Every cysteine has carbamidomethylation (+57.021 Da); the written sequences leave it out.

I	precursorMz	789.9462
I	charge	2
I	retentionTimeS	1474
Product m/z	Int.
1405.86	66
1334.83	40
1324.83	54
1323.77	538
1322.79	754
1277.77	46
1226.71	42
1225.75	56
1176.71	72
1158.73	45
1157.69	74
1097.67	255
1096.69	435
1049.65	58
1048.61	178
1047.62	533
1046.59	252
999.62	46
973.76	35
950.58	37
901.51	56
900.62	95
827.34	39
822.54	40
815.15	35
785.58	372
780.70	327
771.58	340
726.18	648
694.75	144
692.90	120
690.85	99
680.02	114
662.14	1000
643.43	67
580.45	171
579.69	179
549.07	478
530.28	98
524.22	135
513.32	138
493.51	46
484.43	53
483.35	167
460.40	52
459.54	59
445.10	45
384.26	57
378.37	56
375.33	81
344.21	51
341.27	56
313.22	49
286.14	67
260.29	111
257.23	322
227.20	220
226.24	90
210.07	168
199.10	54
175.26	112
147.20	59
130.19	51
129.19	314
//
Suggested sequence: KKPEPVDGPLLTER (secure)
Formula: C70H119N19O22
Theoretical neutral mass: 1577.8777 Da
Precursor error: +0.1 ppm
Cleavages seen: 8 of 13
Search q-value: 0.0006
Identified fragments: 175.26 = y1, 257.23 = b2, 286.14 = y2-H2O, 384.26 = y7-H2O++, 483.35 = b4, 484.43 = b4 M+1, 549.07 = y10++, 580.45 = b5, 662.14 = y12++, 726.18 = y13++, 780.70 = precursor-H2O++, 785.58 = y7, 900.62 = y8, 901.51 = y8 M+1, 999.62 = y9, 1096.69 = y10, 1097.67 = y10 M+1, 1157.69 = b11-NH3, 1158.73 = b11-NH3 M+1, 1225.75 = y11, 1226.71 = y11 M+1, 1322.79 = y12, 1323.77 = y12 M+1

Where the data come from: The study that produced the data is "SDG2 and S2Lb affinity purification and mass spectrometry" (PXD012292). Origin (species): Arabidopsis thaliana. Affinity purification-mass spectrometry was used to identify proteins interacting with the Arabidopsis histone H3K4 methyltransferase SDG2 and the COMPASS-like subunit S2Lb. Immunoprecipitates from myc-SDG2 and S2Lb-GFP expressing seedlings were compared with wild-type seedling controls across biological replicates. The protease here was trypsin. Which instrument? Orbitrap Fusion. Fragment masses are of low resolution, good to about 0.5 m/z.